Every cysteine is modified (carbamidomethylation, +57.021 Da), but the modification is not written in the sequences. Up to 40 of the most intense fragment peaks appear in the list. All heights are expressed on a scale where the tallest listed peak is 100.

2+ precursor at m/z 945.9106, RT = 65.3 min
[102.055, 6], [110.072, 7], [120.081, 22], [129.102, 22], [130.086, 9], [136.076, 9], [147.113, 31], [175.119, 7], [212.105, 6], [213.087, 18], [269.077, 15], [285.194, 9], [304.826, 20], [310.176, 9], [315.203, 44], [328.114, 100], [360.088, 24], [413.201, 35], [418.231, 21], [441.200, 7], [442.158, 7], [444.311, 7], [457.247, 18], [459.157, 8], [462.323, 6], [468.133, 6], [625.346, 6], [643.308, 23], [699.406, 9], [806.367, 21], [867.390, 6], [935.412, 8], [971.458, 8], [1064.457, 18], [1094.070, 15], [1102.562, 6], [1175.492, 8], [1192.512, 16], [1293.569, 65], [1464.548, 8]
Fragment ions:
mz,ion
102.055,immonium E
120.081,immonium F
129.102,y1-18
130.086,y1-17
136.076,immonium Y
147.113,y1
310.176,y2
328.114,int(PDD)
441.200,int(PDDI)
457.247,y3
468.133,b4-17
643.308,y5
806.367,y6
867.390,y14(2+)
935.412,y7
1064.457,y8
1175.492,y9-17
1192.512,y9
1293.569,y10
Shortlist:
1. (carb)-NPDDITQEEYGEFYK (0.90)
PTMs: carbamylation on the N-terminus | Elemental formula: C83H115N19O32 | Mass error: +5.9 ppm | Share of listed intensity explained: 59% | Cleavages seen: 10 of 14 | Protein match: Heat shock protein HSP 90-beta (HSP90AB1, P08238) | Residues: 292-306 | Taxon: Homo sapiens | Order not shown by the fragments: P2-I5, G11-E12

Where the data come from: Sample species: Homo sapiens. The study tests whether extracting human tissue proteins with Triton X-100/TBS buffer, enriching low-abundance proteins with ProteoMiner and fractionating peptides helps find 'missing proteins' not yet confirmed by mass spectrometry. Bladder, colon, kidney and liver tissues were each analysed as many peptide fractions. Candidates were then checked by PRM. Conditions of this sample: material: liver tissue; method: LC-MS/MS, Q Exactive HF. The protease used was trypsin. Method used for fragmentation: HCD.